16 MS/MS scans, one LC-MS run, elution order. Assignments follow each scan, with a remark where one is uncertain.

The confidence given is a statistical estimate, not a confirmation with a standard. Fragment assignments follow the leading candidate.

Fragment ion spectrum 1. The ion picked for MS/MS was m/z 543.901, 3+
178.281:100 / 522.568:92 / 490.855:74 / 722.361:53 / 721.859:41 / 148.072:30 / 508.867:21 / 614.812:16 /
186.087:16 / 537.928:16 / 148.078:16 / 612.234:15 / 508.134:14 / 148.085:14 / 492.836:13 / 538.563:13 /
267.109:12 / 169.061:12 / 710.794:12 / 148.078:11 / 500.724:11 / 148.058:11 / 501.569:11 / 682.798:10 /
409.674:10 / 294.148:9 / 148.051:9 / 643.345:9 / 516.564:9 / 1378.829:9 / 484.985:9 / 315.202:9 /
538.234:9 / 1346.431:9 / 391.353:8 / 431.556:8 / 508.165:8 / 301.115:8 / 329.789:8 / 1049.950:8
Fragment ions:
ion	m/z
y2	294.148
b2	267.109
b7(2+)	409.674
b10(2+)	612.234
precursor-64(3+)	522.568
precursor-17(3+)	538.234
precursor-17(3+) M+1	538.563
Likeliest peptide: HEIEGHDM(+15.99)EEIM(+15.99)K [0.90]
Cleavages seen: 4 of 12

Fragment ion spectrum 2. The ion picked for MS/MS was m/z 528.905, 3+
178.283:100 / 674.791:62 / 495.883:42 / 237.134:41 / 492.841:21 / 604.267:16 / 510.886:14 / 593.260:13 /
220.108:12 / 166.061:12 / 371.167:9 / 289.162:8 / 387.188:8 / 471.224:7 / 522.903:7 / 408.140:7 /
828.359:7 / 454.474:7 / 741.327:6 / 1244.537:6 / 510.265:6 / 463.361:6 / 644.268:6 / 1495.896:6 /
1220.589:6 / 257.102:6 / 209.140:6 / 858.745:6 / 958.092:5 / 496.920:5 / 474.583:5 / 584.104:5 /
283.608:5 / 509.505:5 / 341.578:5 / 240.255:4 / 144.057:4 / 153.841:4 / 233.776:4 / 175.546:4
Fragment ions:
ion	m/z
y2	289.162
y5	604.267
y6	741.327
y6(2+)	371.167
y7	828.359
y8(2+)	471.224
y10(2+)	593.260
y11(2+)	674.791
y12(3+)	495.883
b2	237.134
b5	644.268
a2	209.140
precursor-18(3+)	522.903
internal-YED	408.140
Likeliest peptide: VHYEDISHADENR [0.99]
Cleavages seen: 8 of 12

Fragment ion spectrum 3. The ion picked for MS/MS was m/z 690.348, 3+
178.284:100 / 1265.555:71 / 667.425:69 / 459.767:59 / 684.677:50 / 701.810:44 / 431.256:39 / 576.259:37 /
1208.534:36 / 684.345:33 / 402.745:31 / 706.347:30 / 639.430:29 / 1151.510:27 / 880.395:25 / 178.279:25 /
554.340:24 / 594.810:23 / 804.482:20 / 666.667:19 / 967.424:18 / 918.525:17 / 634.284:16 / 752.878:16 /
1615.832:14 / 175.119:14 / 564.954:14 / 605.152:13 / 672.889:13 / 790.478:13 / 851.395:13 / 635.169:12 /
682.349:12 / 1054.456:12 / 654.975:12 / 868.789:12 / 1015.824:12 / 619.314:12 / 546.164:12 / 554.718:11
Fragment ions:
ion	m/z
y1	175.119
y6	619.314
y7	706.347
y8	880.395
y9	967.424
y10	1054.456
y11	1151.510
y11(2+)	576.259
y12	1208.534
y13	1265.555
y14(2+)	701.810
b5	554.340
b6	667.425
b7	804.482
b7(2+)	402.745
b8(2+)	431.256
b9	918.525
b9(2+)	459.767
b13(2+)	682.349
a6	639.430
precursor-18(3+)	684.345
precursor-17(3+)	684.677
Likeliest peptide: RVLGQLHGGPSSC[+71.0371]SATGTNR [0.90]

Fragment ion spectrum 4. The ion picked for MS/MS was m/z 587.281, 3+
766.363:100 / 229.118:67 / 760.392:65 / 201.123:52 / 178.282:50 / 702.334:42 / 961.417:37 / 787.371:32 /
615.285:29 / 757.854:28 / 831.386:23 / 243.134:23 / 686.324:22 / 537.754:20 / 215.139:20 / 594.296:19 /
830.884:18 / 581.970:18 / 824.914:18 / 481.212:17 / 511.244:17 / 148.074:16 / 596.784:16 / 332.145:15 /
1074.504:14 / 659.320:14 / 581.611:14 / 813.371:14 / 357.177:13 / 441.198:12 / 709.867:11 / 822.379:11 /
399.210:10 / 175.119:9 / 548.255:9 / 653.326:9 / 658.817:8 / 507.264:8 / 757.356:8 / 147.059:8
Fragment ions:
ion	m/z
y1	175.119
y3	399.210
y5	615.285
y7	787.371
y8	961.417
y8(2+)	481.212
y9(2+)	537.754
y10(2+)	594.296
y11(2+)	658.817
y12(2+)	702.334
y13(2+)	766.363
y13(3+)	511.244
y14(2+)	830.884
b2	229.118
b3	357.177
y13-18(2+)	757.356
y13-17(2+)	757.854
y14-17(2+)	822.379
a2	201.123
precursor-17(3+)	581.611
internal-EL-28	215.139
internal-EL	243.134
y14(2+) M+1	831.386
Likeliest peptide: VEQSELLC[+71.0371]TATDSHR [0.90]

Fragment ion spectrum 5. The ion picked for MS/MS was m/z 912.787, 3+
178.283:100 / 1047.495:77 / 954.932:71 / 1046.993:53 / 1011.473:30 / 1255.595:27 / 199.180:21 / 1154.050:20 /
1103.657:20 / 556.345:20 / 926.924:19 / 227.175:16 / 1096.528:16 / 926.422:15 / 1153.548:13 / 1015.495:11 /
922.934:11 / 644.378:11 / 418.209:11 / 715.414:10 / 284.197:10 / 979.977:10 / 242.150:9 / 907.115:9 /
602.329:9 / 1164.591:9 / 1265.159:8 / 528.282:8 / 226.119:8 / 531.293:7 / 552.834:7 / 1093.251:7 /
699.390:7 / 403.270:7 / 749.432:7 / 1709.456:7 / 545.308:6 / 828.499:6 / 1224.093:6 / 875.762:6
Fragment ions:
ion	m/z
y5	556.345
y11	1164.591
y18(2+)	926.422
y19(2+)	954.932
y20(2+)	1011.473
y21(2+)	1046.993
y22(2+)	1096.528
y23(2+)	1153.548
y25(2+)	1255.595
b2	227.175
b3	284.197
b5	545.308
b6	644.378
b7	715.414
b8	828.499
y19-64(2+)	922.934
b5-17	528.282
a2	199.180
precursor-17(3+)	907.115
internal-PQ	226.119
internal-QL	242.150
internal-GFNV	418.209
y18(2+) M+1	926.924
y21(2+) M+1	1047.495
y23(2+) M+1	1154.050
Likeliest peptide: LIGFNVAIGGGMGM(+15.99)THGDTATYPQLAK [0.55] or LIGFNVAIGGGM(+15.99)GMTHGDTATYPQLAK [0.35]

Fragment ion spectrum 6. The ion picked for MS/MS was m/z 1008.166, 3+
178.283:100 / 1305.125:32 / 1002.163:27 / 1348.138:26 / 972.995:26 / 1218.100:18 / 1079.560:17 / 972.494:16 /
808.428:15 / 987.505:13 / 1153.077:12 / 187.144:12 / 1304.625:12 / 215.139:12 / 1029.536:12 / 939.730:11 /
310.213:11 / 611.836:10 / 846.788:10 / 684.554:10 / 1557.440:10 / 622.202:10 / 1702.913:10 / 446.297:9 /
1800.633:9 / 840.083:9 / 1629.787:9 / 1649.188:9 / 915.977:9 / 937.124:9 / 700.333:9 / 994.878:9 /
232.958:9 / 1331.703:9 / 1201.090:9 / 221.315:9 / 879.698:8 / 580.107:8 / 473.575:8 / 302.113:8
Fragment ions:
ion	m/z
y4	446.297
y17(2+)	972.494
y19(2+)	1079.560
y20(2+)	1153.077
y22(2+)	1304.625
y23(2+)	1348.138
b2	215.139
b3-18	310.213
b6-18	700.333
a2	187.144
precursor-18(3+)	1002.163
y17(2+) M+1	972.995
y22(2+) M+1	1305.125
Likeliest peptide: LTLSC[+71.0371]EM[+15.9949]TINSQGQVTEHEIFQSVIK [0.90]

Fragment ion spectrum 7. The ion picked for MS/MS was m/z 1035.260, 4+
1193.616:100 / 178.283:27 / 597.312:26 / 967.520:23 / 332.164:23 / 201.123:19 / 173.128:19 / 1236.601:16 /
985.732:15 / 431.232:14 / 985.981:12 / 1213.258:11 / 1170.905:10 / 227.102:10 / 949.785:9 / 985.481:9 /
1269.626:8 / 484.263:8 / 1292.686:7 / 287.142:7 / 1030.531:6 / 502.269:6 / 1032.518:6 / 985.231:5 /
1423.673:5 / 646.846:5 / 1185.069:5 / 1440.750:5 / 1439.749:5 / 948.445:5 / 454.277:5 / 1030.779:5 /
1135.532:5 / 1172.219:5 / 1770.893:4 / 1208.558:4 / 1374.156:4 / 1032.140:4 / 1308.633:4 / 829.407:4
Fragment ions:
ion	m/z
y4	454.277
y9	967.520
y9(2+)	484.263
y11	1193.616
y11(2+)	597.312
y12	1292.686
y12(2+)	646.846
y13	1439.749
y32(3+)	1236.601
y33(3+)	1269.626
y34(4+)	985.231
b2	201.123
b3	332.164
b4	431.232
b5	502.269
b15(2+)	829.407
b16	1770.893
b24(2+)	1423.673
a2	173.128
internal-PE	227.102
y34(4+) M+1	985.481
y34(4+) M+2	985.732
y34(4+) M+3	985.981
y13 M+1	1440.750
Likeliest peptide: SLMVAQNDIEIDKEALQQYM(+15.99)SFQFVPEPSTLDAHVK [0.90]
Cleavages seen: 11 of 35

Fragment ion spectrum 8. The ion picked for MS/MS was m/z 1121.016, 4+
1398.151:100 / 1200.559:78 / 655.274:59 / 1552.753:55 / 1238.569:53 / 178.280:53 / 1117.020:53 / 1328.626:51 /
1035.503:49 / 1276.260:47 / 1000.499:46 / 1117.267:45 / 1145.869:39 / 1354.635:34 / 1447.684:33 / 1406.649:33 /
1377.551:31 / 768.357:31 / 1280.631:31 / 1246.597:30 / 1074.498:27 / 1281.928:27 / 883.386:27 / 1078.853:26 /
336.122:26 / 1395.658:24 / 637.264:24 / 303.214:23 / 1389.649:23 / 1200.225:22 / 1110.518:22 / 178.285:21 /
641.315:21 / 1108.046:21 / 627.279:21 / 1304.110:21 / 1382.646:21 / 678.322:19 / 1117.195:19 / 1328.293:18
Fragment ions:
ion	m/z
y2	303.214
y5	678.322
y9	1110.518
y11	1280.631
y12	1395.658
y18(2+)	1000.499
y20(2+)	1108.046
y22(2+)	1246.597
y23(2+)	1304.110
y24(2+)	1354.635
y25(2+)	1398.151
y26(2+)	1447.684
y28(2+)	1552.753
y28(3+)	1035.503
y31(3+)	1145.869
y32(3+)	1200.225
y33(3+)	1238.569
y34(3+)	1276.260
y36(3+)	1328.293
y37(3+)	1382.646
b3	336.122
b6	655.274
b7	768.357
b8	883.386
b12	1377.551
y25-17(2+)	1389.649
b6-18	637.264
a6	627.279
y32(3+) M+1	1200.559
y36(3+) M+1	1328.626
Likeliest peptide: TSM(+15.99)YGVLDYSDEPLVSTDYNTNPHSAVIDGLTTMVMEDRK [0.90]
Cleavages seen: 19 of 39

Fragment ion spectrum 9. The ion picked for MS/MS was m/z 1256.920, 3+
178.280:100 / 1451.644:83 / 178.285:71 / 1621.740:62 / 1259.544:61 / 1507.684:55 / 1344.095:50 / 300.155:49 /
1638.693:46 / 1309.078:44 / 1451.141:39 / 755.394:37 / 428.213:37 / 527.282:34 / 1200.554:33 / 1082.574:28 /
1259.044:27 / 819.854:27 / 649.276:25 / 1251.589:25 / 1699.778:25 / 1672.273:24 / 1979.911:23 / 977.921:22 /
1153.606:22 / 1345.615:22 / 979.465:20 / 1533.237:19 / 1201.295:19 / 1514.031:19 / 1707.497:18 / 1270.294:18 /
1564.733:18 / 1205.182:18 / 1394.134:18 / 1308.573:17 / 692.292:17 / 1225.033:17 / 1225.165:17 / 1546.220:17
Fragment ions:
ion	m/z
y12(2+)	692.292
y15	1638.693
y15(2+)	819.854
y18(2+)	977.921
y24(2+)	1259.044
y25(2+)	1308.573
y26(2+)	1344.095
y28(2+)	1451.141
y29(2+)	1507.684
y31(2+)	1621.740
y33(2+)	1699.778
b3	300.155
b5	428.213
b6	527.282
b8	755.394
b11	1082.574
b12	1153.606
y24(2+) M+1	1259.544
y25(2+) M+1	1309.078
y28(2+) M+1	1451.644
Likeliest peptide: AVEAGVDIIDVAVSSM(+15.99)AGLTSQPSASGFYHAMEGNDR [0.90]
Cleavages seen: 12 of 36

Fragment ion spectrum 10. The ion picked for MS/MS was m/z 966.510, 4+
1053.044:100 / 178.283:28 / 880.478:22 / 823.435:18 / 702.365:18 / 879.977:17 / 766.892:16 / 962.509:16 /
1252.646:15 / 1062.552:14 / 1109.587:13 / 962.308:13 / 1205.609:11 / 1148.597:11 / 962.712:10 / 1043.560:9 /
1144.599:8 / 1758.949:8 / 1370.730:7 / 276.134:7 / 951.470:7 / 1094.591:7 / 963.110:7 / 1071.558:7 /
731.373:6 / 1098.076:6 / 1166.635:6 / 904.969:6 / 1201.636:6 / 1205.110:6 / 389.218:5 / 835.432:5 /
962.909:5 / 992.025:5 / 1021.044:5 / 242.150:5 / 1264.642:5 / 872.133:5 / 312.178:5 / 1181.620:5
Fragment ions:
ion	m/z
y2	312.178
y12	1252.646
y18(2+)	904.969
y21(2+)	1053.044
y21(3+)	702.365
y22(2+)	1109.587
b3	276.134
b4	389.218
b12	1144.599
b15(2+)	731.373
b16(2+)	766.892
b17(2+)	823.435
b18	1758.949
b18(2+)	879.977
y21-64(2+)	1021.044
b18(2+) M+1	880.478
Likeliest peptide: GAFLPSKGESAVGLM(+15.99)ALIPQAADALSVPVIAAGGM(+15.99)IDHR [0.90]
Cleavages seen: 10 of 38

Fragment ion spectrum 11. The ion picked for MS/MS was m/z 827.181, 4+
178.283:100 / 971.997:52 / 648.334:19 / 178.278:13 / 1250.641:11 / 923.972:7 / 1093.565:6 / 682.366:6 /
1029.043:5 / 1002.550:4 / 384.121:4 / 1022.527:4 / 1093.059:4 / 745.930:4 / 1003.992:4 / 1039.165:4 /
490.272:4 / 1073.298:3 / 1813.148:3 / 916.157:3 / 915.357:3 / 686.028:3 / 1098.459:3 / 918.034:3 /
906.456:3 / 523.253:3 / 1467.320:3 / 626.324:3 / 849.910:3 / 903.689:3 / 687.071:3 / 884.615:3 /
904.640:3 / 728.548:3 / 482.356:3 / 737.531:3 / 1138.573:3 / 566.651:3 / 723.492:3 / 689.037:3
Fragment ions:
ion	m/z
y19(2+)	971.997
y19(3+)	648.334
y20(3+)	686.028
y21(2+)	1093.059
b10	1022.527
b12	1250.641
y21(2+) M+1	1093.565
Likeliest peptide: ITGITNFGAFVELPGGSTGLVHISEVADNYVK [0.60]

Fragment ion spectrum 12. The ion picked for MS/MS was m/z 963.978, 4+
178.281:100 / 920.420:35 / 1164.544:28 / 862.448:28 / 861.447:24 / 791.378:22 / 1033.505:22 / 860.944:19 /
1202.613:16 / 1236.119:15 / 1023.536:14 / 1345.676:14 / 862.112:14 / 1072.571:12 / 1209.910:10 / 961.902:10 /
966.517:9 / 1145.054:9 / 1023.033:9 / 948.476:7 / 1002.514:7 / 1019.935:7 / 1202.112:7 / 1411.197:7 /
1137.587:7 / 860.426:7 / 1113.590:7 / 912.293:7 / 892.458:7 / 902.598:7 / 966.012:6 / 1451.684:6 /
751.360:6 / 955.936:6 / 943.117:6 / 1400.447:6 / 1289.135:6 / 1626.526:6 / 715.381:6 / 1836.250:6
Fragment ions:
ion	m/z
y7	791.378
y8	920.420
y9	1033.505
y10	1164.544
y12	1451.684
b8	1002.514
b14(2+)	860.944
b16(2+)	966.012
b17(2+)	1023.033
b18(2+)	1072.571
b18(3+)	715.381
b14(2+) M+1	861.447
b16(2+) M+1	966.517
b17(2+) M+1	1023.536
Likeliest peptide: RLLDFGYHPPTIYFPLNVEEC[+71.0371]IMIEPTETESK [0.90]

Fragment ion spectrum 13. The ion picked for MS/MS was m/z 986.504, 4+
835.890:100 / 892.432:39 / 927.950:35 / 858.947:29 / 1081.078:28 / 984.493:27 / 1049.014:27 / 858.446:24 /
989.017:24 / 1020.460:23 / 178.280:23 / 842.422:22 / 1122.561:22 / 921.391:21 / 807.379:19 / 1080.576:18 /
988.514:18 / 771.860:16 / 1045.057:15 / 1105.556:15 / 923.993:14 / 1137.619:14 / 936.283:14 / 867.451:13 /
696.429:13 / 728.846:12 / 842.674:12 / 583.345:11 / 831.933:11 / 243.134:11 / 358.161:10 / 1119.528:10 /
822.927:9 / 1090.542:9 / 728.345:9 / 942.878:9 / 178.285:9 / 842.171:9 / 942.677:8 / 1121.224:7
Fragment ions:
ion	m/z
y8	921.391
y9	1020.460
y10	1119.528
y13(2+)	728.345
y14(2+)	771.860
y15(2+)	807.379
y16(2+)	835.890
y17(2+)	892.432
y18(2+)	927.950
y19(2+)	984.493
y20(2+)	1049.014
y21(2+)	1105.556
b6	583.345
b7	696.429
b15(2+)	831.933
b16(2+)	867.451
b17(2+)	923.993
b18(2+)	988.514
b19(2+)	1045.057
b20(2+)	1080.576
b15-18(2+)	822.927
b16-18(2+)	858.446
internal-LE	243.134
y13(2+) M+1	728.846
b16-18(2+) M+1	858.947
b18(2+) M+1	989.017
b20(2+) M+1	1081.078
Likeliest peptide: GAVLELISTEQKYETAIEIALGASAQHVVTDDEQSAR [0.90]
Cleavages seen: 15 of 36

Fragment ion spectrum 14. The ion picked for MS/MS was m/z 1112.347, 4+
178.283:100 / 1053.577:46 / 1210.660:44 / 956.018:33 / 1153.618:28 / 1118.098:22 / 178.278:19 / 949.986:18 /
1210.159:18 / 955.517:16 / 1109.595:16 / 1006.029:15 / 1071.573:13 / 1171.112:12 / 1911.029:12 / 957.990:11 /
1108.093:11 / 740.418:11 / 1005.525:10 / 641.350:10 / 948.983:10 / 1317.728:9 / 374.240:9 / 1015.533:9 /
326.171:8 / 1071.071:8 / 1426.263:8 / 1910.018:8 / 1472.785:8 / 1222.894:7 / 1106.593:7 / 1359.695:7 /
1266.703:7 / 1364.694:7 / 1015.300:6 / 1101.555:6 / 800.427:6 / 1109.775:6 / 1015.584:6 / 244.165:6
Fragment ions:
ion	m/z
y3	374.240
y16	1910.018
y16(2+)	955.517
y18(2+)	1053.577
y19(2+)	1118.098
y20(2+)	1153.618
y21(2+)	1210.159
y22(2+)	1266.703
b6	641.350
b7	740.418
b9	1015.584
b17(2+)	957.990
b19(2+)	1071.071
b20(2+)	1106.593
b21(2+)	1171.112
y19-17(2+)	1109.595
b17-18(2+)	948.983
b18-18(2+)	1005.525
precursor-17(4+)	1108.093
internal-EPV	326.171
y16(2+) M+1	956.018
b18-18(2+) M+1	1006.029
b19(2+) M+1	1071.573
y21(2+) M+1	1210.660
y16 M+1	1911.029
Likeliest peptide: EGDLLIVKFPEEQVSETLLAEPVPLDILYEDEHVLVINK [0.90]
Cleavages seen: 10 of 38

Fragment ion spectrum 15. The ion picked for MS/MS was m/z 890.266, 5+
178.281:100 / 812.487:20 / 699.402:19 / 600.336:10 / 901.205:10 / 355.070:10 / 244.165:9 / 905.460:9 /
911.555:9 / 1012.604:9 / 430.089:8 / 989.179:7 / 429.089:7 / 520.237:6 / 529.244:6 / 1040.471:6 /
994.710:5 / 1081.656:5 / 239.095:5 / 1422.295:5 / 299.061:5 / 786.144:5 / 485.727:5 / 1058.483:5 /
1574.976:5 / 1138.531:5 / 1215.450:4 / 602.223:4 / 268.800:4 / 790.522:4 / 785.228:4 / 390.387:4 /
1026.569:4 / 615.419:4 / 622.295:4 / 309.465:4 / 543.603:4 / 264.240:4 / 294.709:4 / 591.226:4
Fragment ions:
ion	m/z
y2	244.165
y5	600.336
y6	699.402
y7	812.487
y8	911.555
y9	1012.604
y25-18(2+)	1422.295
b11-18	1138.531
Likeliest peptide: PETIDQTNASVSQSQQDLIDQLLKPEVQESLTVLVDQLPK [0.60]

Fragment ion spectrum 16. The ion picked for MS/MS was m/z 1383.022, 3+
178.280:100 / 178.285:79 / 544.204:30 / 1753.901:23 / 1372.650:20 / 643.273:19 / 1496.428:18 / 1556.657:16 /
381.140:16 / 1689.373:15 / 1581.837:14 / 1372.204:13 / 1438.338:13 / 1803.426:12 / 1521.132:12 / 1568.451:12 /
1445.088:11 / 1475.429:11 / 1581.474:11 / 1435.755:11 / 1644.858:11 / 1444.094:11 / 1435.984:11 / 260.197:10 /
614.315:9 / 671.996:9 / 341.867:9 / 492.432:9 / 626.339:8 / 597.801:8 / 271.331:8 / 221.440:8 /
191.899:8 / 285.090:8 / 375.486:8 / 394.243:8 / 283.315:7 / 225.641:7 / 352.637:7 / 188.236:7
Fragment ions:
ion	m/z
y2	260.197
y15	1644.858
b4	381.140
b5	544.204
b6	643.273
Likeliest peptide: (-17.03)-QPGDYVEQGEYLLELETDKVNVELTAEESGVLQEVLK [0.60]

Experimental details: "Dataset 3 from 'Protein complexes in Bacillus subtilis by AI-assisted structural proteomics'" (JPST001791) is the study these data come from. Sample species: Bacillus subtilis subsp. subtilis str. 168. In-cell crosslinking mass spectrometry with the cleavable crosslinker DSSO was used to map protein-protein interactions in Bacillus subtilis. For this dataset the soluble proteome of crosslinked cells was separated by protein size exclusion chromatography into pools, each digested, with crosslinked peptides enriched and fractionated by cation exchange and peptide size exclusion chromatography before LC-MS; results were used to validate AlphaFold-Multimer models. Sample details: strain: 168; material: cells, soluble proteome; treatment: in-cell crosslinking with DSSO; extract: crosslinked peptides enriched by cation exchange and size exclusion chromatography. The enzyme used for digestion was trypsin. Source instrument: Orbitrap Fusion Lumos.